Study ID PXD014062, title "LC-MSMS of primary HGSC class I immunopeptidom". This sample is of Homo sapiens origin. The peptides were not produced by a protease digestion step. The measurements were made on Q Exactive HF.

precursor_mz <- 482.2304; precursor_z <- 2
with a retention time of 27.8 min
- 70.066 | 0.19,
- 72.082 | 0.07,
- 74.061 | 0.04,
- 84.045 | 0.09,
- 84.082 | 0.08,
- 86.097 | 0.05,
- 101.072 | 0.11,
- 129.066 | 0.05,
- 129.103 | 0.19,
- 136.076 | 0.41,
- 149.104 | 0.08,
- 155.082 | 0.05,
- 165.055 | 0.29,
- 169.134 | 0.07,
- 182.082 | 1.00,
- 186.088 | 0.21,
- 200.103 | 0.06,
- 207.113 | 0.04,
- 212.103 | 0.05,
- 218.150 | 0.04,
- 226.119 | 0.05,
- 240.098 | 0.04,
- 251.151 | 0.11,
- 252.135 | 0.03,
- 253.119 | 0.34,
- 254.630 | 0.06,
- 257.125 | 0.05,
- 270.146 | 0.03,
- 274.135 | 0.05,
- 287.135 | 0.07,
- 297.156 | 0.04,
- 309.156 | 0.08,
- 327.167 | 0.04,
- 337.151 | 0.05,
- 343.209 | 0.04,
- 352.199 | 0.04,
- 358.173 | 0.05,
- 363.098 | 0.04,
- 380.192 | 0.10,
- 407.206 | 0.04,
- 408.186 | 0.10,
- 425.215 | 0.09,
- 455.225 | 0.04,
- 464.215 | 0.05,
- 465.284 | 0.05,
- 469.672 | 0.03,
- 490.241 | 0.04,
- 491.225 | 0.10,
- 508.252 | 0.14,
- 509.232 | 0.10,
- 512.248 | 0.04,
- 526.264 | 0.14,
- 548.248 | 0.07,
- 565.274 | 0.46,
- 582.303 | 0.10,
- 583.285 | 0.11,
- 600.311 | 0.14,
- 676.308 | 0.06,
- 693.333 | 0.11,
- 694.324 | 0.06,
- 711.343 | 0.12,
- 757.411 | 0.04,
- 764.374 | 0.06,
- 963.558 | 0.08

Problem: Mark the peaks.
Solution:
m/z 182.082: y1
m/z 253.119: y2
m/z 200.103: b2
m/z 257.125: b3
m/z 425.215: b5
m/z 526.264: b6
m/z 583.285: b7
m/z 711.343: b8
m/z 240.098: b3-NH3
m/z 337.151: b4-NH3
m/z 407.206: b5-H2O
m/z 408.186: b5-NH3
m/z 508.252: b6-H2O
m/z 509.232: b6-NH3
m/z 565.274: b7-H2O
m/z 693.333: b8-H2O
m/z 764.374: b9-H2O
m/z 101.072: a1
m/z 129.066: internal AG
m/z 155.082: internal GP
m/z 186.088: internal GQ
m/z 226.119: internal AGP
m/z 252.135: internal PAT-H2O
m/z 270.146: internal PAT
m/z 287.135: internal TGQ
m/z 297.156: internal AGPA
m/z 327.167: internal GPAT
m/z 358.173: internal ATGQ
m/z 455.225: internal PATGQ
m/z 70.066: imm(P)
m/z 74.061: imm(T)
m/z 84.045: imm(Q-NH3)
m/z 136.076: imm(Y)

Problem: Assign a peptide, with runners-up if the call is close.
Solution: QAGPATGQAY, probability 0.99

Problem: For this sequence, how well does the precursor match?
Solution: The calculated m/z is 482.2302, so the error is +0.5 ppm.

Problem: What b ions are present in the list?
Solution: b2, b3, b5, b6, b7 and b8.

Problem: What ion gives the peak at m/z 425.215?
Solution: The peak at m/z 425.215 is assigned to b5, which represents the first 5 residues (QAGPA), charge 1+.

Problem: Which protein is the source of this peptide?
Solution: Leukocyte receptor cluster member 8 (LENG8, Q96PV6), residues 195 to 204.